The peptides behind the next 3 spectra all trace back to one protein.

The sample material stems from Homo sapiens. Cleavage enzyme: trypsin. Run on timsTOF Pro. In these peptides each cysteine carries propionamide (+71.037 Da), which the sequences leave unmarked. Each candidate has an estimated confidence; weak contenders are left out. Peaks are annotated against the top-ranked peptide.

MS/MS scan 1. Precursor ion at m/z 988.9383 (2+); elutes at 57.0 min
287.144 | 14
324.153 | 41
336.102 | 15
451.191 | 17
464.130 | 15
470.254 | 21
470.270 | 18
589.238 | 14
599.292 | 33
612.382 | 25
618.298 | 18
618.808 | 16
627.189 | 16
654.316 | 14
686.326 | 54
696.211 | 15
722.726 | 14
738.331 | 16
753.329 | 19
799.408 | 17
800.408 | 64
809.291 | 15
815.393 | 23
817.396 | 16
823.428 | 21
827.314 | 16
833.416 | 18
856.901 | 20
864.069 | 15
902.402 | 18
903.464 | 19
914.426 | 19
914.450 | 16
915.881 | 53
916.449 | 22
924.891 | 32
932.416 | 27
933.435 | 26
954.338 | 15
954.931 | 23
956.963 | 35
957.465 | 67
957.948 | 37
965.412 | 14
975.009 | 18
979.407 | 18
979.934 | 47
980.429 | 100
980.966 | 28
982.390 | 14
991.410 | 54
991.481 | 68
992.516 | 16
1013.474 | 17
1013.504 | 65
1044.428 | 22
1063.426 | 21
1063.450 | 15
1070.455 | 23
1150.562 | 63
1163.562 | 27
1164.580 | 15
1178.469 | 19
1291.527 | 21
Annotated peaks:
b3: 464.130
y3: 470.254
y4: 599.292
b4: 627.189
y5: 686.326
b5-H2O: 696.211
y6: 799.408
b6-H2O: 809.291
b6: 827.314
y7: 914.426
b14 2+: 915.881
parent-H2O 2+: 979.934
parent-NH3 2+: 980.429
y8: 1013.504
b8: 1063.426
y9: 1150.562
b9: 1178.469
b10: 1291.527
Peptide matches:
#1 CCDYSLHVDISEWHK 0.99

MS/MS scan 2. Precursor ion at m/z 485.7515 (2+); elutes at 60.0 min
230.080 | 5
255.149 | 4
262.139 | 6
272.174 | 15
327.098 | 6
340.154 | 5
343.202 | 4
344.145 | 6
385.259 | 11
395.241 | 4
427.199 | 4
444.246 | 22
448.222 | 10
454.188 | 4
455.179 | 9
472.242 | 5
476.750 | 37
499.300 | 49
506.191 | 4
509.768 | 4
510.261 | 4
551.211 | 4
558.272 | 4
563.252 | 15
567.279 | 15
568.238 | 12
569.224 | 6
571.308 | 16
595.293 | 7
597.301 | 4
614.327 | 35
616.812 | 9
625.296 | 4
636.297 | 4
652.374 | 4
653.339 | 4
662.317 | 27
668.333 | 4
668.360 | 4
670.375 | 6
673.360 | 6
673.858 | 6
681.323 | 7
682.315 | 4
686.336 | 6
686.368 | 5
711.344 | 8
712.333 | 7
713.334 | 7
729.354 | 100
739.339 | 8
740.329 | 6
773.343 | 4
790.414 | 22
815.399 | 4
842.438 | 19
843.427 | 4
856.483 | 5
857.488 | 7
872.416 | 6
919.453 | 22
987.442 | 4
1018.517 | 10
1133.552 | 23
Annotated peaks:
y2-NH3: 255.149
y2: 272.174
b3-NH3: 340.154
int. IDD: 344.145
y3: 385.259
b4-NH3: 455.179
parent-H2O 2+: 476.750
y4: 499.300
b5-H2O: 568.238
b5-NH3: 569.224
y5-NH3: 597.301
y5: 614.327
b6-H2O: 681.323
y6-H2O: 711.344
y6-NH3: 712.333
y6: 729.354
y7: 842.438
Peptide matches:
#1 QIDDNIPR 0.99

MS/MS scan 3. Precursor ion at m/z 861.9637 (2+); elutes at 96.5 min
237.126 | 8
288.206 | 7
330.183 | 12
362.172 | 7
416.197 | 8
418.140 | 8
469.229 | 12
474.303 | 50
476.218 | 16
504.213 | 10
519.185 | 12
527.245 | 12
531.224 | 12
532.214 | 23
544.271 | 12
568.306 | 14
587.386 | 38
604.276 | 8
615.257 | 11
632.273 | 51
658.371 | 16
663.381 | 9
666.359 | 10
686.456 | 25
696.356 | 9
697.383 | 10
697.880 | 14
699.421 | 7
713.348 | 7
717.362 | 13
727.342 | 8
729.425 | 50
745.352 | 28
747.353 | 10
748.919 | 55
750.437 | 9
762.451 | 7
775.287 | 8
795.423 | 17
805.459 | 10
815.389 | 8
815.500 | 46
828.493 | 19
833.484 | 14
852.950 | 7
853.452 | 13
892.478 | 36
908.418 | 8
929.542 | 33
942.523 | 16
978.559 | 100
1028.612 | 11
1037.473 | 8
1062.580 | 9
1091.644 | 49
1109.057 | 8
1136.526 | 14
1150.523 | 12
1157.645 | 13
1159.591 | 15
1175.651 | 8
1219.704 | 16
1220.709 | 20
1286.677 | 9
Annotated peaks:
y2: 288.206
int. CQI: 416.197
int. DCQ: 418.140
y4: 474.303
a4: 476.218
b4: 504.213
int. TDCQ: 519.185
int. DCQI: 531.224
y5: 587.386
a5: 604.276
b5: 632.273
y6: 686.456
y11 2+: 697.383
y11 2+ iso1: 697.880
a6: 717.362
b6-H2O: 727.342
b6: 745.352
y7: 815.500
parent-H2O 2+: 852.950
parent-NH3 2+: 853.452
b7: 908.418
y8: 978.559
b8: 1037.473
y9: 1091.644
b9: 1136.526
y10: 1219.704
y10 iso1: 1220.709
Peptide matches:
#1 LTDCQIYEVLSVIR 0.99

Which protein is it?
Dihydropyrimidinase-related protein 2 (DPYSL2, Q16555).

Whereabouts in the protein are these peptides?
CCDYSLHVDISEWHK (132-146), LTDCQIYEVLSVIR (176-189), QIDDNIPR (545-552).

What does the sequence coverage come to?
6%, that is 37 of 572 residues.